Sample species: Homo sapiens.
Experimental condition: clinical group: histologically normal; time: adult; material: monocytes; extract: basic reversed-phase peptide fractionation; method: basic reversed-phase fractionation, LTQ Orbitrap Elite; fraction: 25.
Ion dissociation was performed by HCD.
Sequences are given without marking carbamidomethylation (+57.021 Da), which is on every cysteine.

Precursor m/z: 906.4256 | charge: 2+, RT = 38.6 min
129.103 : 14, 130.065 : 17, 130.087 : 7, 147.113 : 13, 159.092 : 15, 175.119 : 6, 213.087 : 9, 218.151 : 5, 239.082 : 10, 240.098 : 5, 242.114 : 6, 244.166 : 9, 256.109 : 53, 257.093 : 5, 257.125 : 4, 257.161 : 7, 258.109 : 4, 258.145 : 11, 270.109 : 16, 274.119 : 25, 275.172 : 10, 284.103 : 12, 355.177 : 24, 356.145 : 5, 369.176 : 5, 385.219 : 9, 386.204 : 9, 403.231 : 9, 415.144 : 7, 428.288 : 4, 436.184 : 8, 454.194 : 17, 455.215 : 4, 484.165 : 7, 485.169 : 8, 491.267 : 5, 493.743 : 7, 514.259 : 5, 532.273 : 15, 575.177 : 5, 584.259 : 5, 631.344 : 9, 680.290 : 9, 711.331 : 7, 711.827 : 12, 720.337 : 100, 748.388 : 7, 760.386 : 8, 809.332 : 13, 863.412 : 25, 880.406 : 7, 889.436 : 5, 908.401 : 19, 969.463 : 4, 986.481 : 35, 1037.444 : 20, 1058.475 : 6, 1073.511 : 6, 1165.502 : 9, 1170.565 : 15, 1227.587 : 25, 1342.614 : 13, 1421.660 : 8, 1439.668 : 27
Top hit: WSVPN[Deamidated]GPSPEEVEQQK [0.99]
PTMs: deamidation on N5 | Chemical formula: C79H118N20O29 | Calculated monoisotopic mass: 1810.8374 Da | Explained intensity: 73% | Protein: Vasodilator-stimulated phosphoprotein (VASP, P50552) | Organism: Homo sapiens | Order not fixed by the main ion series: W1-S2
Explained peaks: y1-H2O at 129.10 | y1-NH3 at 130.09 | y1 at 147.11 | Imm-W at 159.09 | internal PN[Deamidated] at 213.09 | internal EQ-H2O at 240.10 | internal GPS at 242.11 | b2-H2O at 256.11 | internal QQ at 257.13 | y2-H2O at 257.16 | internal EQ at 258.11 | y2-NH3 at 258.15 | internal PN[Deamidated]G at 270.11 | b2 at 274.12 | y2 at 275.17 | b3-H2O at 355.18 | internal PEE at 356.15 | internal VPN[Deamidated]G at 369.18 | y3-H2O at 385.22 | y3-NH3 at 386.20 | y3 at 403.23 | internal PN[Deamidated]GPS at 454.19 | internal PEEV at 455.22 | y8++ at 493.74 | y4-H2O at 514.26 | y4 at 532.27 | internal PEEVE at 584.26 | y5 at 631.34 | y13-H2O++ at 711.33 | y13-NH3++ at 711.83 | y13++ at 720.34 | y6 at 760.39 | y7 at 889.44 | y8-NH3 at 969.46 | y8 at 986.48 | y9 at 1073.51 | y10 at 1170.57 | y11 at 1227.59 | y12 at 1342.61 | y13-H2O at 1421.66 | y13 at 1439.67